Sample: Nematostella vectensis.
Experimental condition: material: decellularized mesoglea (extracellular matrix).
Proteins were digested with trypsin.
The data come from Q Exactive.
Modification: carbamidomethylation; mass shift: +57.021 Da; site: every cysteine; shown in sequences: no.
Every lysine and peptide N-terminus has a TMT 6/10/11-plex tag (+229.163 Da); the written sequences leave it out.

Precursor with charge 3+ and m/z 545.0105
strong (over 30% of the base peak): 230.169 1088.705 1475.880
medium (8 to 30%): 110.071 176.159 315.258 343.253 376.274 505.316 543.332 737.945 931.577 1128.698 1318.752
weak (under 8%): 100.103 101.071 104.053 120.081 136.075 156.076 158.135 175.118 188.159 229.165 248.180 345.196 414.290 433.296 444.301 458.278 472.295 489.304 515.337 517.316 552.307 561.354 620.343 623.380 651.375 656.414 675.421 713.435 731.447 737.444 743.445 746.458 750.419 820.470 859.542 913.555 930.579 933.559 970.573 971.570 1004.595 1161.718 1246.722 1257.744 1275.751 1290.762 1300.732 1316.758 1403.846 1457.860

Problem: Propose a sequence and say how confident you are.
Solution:
1. LEALKDEK (99%)

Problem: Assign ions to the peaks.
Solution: 230.17 [tag ion], 343.25 [b1], 376.27 [y1], 505.32 [y2], 543.33 [b3], 1128.70 [b6], 315.26 [a1], 1290.76 [y7], 1161.72 [y6], 472.30 [b2], 656.41 [b4], 620.34 [y3], 489.30 [y4^2], 1257.74 [b7], 444.30 [a2], 515.34 [a3]

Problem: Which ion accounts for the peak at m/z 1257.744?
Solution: The peak at m/z 1257.744 comes from b7, that is, the first 7 residues (LEALKDE), charge 1+.

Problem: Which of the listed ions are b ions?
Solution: b1, b2, b3, b4, b6 and b7.